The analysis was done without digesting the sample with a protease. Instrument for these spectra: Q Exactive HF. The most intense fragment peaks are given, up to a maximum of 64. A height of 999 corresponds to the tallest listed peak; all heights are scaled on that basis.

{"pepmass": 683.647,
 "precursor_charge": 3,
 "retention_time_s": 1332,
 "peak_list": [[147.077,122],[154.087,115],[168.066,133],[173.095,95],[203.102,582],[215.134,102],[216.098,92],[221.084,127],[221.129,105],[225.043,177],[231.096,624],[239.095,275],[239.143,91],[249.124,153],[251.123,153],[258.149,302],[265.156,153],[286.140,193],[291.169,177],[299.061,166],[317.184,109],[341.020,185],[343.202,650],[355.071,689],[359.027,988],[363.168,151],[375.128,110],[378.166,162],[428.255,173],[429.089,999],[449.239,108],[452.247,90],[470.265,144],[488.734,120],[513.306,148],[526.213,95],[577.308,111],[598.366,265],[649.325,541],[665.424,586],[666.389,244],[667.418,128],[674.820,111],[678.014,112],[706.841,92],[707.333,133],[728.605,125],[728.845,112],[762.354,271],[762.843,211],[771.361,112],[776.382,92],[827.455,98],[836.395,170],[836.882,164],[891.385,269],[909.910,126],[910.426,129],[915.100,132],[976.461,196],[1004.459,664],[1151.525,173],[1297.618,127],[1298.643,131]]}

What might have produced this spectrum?
TEFMQDPDEEHLKKSSQ - very strong, 99%

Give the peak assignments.
147.077 y1, 203.102 a2, 216.098 y2-H2O, 231.096 b2, 375.128 int MQD, 378.166 b3, 449.239 y4, 470.265 y8-NH3++, 577.308 y5, 649.325 y11++, 706.841 y12++, 707.333 y12++ iso1, 762.354 y13-NH3++, 762.843 y13-NH3++ iso1, 827.455 y7, 836.395 y14++, 909.910 y15++, 910.426 y15++ iso1, 1297.618 y11, 1298.643 y11 iso1

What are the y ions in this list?
y1, y4, y5, y7, y11, y12, y14 and y15.

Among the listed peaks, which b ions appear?
b2 and b3.